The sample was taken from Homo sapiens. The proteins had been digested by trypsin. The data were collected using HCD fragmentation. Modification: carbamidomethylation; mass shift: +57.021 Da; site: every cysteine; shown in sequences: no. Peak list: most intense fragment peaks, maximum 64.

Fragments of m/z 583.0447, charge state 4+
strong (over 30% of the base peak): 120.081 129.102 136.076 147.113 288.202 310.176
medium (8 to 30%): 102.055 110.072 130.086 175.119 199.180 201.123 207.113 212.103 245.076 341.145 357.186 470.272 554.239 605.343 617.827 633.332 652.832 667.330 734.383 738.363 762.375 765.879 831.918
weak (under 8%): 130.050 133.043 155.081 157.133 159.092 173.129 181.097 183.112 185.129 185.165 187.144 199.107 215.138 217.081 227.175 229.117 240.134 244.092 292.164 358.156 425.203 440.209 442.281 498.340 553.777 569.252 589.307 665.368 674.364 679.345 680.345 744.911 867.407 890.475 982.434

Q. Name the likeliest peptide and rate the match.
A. {"RAELYEKTDKLDEALEDYK": "99%"}

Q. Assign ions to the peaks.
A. 129.102 (y1-H2O+); 136.076 (Y immonium); 310.176 (y2+); 147.113 (y1+); 470.272 (b4+); 102.055 (E immonium); 633.332 (b5+); 130.086 (y1-NH3+); 762.375 (b6+); 357.186 (b3+); 201.123 (internal LD-CO); 831.918 (b14++); 738.363 (y6+); 667.330 (y5+); 734.383 (a6+); 554.239 (y4+); 605.343 (a5+); 245.076 (internal DE); 617.827 (b10++); 982.434 (y8+); 157.133 (internal AL-CO); 217.081 (internal TD); 425.203 (y3+); 229.117 (internal LD); 674.364 (b11++); 665.368 (b11-H2O++); 890.475 (b7+); 292.164 (y2-H2O+); 185.129 (internal AL); 553.777 (b9++); 867.407 (y7+)

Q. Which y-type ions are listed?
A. y1, y2, y3, y4, y5, y6, y7 and y8.